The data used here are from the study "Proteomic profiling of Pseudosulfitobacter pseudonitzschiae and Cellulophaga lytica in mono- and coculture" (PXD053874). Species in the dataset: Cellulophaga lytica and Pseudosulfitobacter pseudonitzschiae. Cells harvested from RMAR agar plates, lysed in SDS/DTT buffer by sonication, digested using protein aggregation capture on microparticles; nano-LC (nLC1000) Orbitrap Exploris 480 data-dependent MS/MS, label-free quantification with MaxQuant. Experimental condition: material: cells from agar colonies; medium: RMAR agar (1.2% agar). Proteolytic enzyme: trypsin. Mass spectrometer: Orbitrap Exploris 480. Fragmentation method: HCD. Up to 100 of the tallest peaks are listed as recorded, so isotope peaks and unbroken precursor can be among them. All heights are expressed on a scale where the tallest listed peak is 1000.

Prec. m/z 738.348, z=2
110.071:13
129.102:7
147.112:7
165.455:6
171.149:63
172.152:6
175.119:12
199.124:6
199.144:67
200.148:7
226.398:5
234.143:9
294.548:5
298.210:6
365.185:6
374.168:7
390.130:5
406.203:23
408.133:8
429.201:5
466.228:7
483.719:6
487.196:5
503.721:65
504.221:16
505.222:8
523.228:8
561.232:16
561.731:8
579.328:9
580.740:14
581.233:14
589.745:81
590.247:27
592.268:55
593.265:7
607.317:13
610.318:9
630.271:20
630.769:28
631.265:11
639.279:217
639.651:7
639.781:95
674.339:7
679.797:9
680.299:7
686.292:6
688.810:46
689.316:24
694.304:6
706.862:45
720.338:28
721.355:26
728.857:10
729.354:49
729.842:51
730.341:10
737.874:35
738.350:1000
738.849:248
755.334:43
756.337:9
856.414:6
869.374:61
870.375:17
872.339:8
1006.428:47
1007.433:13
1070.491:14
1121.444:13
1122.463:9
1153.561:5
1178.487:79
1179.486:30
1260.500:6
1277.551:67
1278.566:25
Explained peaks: imm H 110.071 | a(2) 171.149 | a(2) 13C 172.152 | y(1) 175.119 | b(2) 199.144 | b(2) 13C 200.148 | b(3) 298.210 | y(4) 406.203 | y(9)(2+) 503.721 | y(9)(2+) 13C 504.221 | y(10)(2+) 561.232 | y(10)(2+) 13C 561.731 | a(6) 579.328 | y(11)-H2O(2+) 580.740 | y(11)-NH3(2+) 581.233 | y(11)(2+) 589.745 | y(11)(2+) 13C 590.247 | y(6) 592.268 | b(6) 607.317 | y(12)-H2O(2+) 630.271 | y(12)-NH3(2+) 630.769 | y(12)(2+) 639.279 | y(12)(2+) 13C 639.781 | y(13)-H2O(2+) 679.797 | y(13)-H2O(2+) 13C 680.299 | y(13)(2+) 688.810 | y(13)(2+) 13C 689.316 | b(7) 721.355 | prec-H2O(2+) 729.354 | prec-NH3(2+) 729.842 | prec-NH3(2+) 13C 730.341 | prec(2+) 738.350 | prec(2+) 13C 738.849 | y(7) 755.334 | y(7) 13C 756.337 | y(8) 869.374 | y(8) 13C 870.375 | y(9) 1006.428 | y(9) 13C 1007.433 | b(10) 1070.491 | y(10) 1121.444 | y(11) 1178.487 | y(11) 13C 1179.486 | y(12) 1277.551
ID: VVVGDHNYGEGSSR
Est. probability: 0.99
PTMs: none
Theoretical neutral mass: 1474.6801 Da
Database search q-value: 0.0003
Residues the ladder does not order: G9-E10, G11-S13